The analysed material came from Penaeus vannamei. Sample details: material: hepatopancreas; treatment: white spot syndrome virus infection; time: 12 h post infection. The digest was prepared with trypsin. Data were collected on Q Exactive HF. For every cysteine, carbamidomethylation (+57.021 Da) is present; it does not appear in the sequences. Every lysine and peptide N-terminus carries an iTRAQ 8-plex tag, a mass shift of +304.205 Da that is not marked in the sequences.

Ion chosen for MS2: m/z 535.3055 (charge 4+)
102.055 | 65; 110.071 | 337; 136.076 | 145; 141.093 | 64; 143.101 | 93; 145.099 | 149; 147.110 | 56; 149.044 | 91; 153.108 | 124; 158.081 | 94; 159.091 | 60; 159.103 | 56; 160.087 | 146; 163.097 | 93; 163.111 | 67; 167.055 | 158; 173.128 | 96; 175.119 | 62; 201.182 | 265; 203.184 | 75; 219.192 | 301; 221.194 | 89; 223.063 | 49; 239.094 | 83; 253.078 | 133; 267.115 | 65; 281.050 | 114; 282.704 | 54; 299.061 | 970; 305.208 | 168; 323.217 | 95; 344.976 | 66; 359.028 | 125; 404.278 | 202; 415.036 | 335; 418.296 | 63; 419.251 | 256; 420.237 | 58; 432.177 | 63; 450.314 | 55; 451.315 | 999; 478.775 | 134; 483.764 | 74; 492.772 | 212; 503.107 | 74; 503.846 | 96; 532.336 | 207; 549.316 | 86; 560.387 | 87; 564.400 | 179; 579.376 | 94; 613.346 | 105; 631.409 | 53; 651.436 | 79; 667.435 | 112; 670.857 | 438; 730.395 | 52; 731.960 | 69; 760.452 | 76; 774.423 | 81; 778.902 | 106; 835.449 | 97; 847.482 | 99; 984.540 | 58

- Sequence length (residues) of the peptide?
  Residue count: 13.

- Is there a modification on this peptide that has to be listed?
  Modifications to report: none.

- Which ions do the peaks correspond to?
  E immonium = 102.055, H immonium = 110.071, y2++ = 282.704, b1 = 419.251, y1 = 451.315, b6-H2O++ = 483.764, b6++ = 492.772, b2 = 532.336, b7++ = 549.316, y2 = 564.400, b8++ = 613.346, b3 = 631.409, y3 = 651.436, b9++ = 670.857, b4 = 760.452, b11-H2O++ = 778.902, b12-H2O++ = 835.449, b5 = 847.482, b6 = 984.540

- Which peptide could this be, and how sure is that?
  NLVESHIQDFSLK (99%)

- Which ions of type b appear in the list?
  b1, b2, b3, b4, b5, b6, b7, b8 and b9.

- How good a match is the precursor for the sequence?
  We calculate m/z 535.3071, so the error is -3.0 ppm.

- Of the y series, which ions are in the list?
  y1, y2 and y3.

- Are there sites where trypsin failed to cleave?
  Missed cleavages: none.